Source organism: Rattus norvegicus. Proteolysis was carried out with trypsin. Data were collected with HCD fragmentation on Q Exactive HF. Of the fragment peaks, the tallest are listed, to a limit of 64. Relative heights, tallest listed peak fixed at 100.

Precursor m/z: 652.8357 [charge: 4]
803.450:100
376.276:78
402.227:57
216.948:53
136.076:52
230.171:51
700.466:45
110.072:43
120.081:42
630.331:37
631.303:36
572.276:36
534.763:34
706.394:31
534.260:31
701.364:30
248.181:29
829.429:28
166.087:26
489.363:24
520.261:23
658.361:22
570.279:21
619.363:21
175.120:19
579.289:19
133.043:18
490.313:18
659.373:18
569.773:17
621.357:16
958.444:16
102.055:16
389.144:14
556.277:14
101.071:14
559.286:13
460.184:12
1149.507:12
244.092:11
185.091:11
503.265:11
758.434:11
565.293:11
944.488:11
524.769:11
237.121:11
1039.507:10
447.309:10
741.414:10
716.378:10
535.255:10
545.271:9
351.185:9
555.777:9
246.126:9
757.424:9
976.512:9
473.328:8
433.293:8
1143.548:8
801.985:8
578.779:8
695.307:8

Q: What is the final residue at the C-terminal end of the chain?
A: Lysine, K.

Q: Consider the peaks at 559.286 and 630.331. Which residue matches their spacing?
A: For a gap of 71.045, the match is alanine (A), with residue mass 71.037.

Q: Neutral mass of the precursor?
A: Taking the proton mass 1.00728 off the m/z and then multiplying by 4 gives 2607.314 Da.

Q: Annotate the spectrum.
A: 376.276 [y1 +K[+229.1629]], 490.313 [y2 +N], 619.363 [y3 +E], 706.394 [y4 +S], 803.450 [y5 +P], 402.227 [y5++], 559.286 [b3 +[+229.1629]-AEE], 630.331 [b4 +A], 701.364 [b5 +A], 829.429 [b6 +Q], 1143.548 [b9 +ENA], 101.071 [imm Q], 102.055 [imm E], 136.076 [imm Y], 230.171 [cleaved tag]

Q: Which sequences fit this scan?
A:
1. [+229.1629]-AEEAAQENASDYLAIPSENK[+229.1629] 0.99

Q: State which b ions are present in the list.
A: b3, b4, b5, b6 and b9.

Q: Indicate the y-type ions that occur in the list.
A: y1, y2, y3, y4 and y5.